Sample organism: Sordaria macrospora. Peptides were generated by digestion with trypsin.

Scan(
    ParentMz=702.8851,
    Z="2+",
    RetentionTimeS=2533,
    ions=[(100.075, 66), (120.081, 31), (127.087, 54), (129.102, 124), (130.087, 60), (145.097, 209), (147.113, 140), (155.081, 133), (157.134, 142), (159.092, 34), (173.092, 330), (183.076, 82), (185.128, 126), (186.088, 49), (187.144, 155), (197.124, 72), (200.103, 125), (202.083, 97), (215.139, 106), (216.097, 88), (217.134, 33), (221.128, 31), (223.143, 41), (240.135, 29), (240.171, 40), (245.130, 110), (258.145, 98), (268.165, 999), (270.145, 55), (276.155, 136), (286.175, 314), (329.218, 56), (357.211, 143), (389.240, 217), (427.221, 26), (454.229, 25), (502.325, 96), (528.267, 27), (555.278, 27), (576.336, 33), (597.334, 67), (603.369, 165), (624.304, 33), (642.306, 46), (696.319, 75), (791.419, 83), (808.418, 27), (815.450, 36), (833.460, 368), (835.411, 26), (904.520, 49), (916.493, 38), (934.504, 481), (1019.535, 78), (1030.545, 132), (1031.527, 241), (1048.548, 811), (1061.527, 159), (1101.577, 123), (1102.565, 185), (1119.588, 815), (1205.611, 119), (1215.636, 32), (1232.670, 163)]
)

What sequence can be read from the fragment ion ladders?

The neutral mass calculated from the precursor m/z 702.8851 and charge 2+ is 1403.756 Da.

The y-ion series, read from the C-terminus, with a start of 19.018 (water plus a proton):
y1 147.113: +128.095 = K
y2 276.155: +129.042 = E
y3 389.240: +113.085 = L/I
y4 502.325: +113.085 = L/I
y5 603.369: +101.044 = T
y7 833.460: +230.091 = a gap consistent with E + T, or M + V
y8 934.504: +101.044 = T
y9 1048.548: +114.044 = N
y10 1119.588: +71.040 = A
y11 1232.670: +113.082 = L/I
Between the last y ion and the whole peptide (MH+): 172.09 = a gap consistent with A + T

Take a proton (1.007) as the start and read the b series from the N-terminus:
b2 173.092: +172.085 = a gap consistent with A + T
b3 286.175: +113.083 = L/I
b4 357.211: +71.036 = A

From these steps alone: {172.085}LANT{230.091}TLLEK. L stands for leucine or isoleucine, which have the same mass.

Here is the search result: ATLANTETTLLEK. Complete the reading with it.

AT accounts for the 172.085 gap (calc. 172.085).
ET accounts for the 230.091 gap (calc. 230.090).
Its calculated mass is 1403.751 Da, and the precursor gives 1403.756.

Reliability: high
Peaks accounted for: 129.10 = y1-H2O, 130.09 = y1-NH3, 145.10 = a2, 147.11 = y1, 155.08 = b2-H2O, 157.13 = internal LA-CO, 173.09 = b2, 185.13 = internal LA, 186.09 = internal AN, 187.14 = internal TL-CO, 215.14 = internal TL, 216.10 = internal NT, 258.15 = y2-H2O, 268.17 = b3-H2O, 276.16 = y2, 286.18 = b3, 329.22 = a4, 357.21 = b4, 389.24 = y3, 454.23 = b5-NH3, 502.33 = y4, 555.28 = b6-NH3, 603.37 = y5, 815.45 = y7-H2O, 833.46 = y7, 916.49 = y8-H2O, 934.50 = y8, 1030.55 = y9-H2O, 1031.53 = y9-NH3, 1048.55 = y9, 1101.58 = y10-H2O, 1102.57 = y10-NH3, 1119.59 = y10, 1215.64 = y11-NH3, 1232.67 = y11
Probable co-eluting peptide: AQWDLSQTNTIK [z=2] - 200.10 = b2, 576.34 = y5, 791.42 = y7, 1019.54 = y9, 1205.61 = y10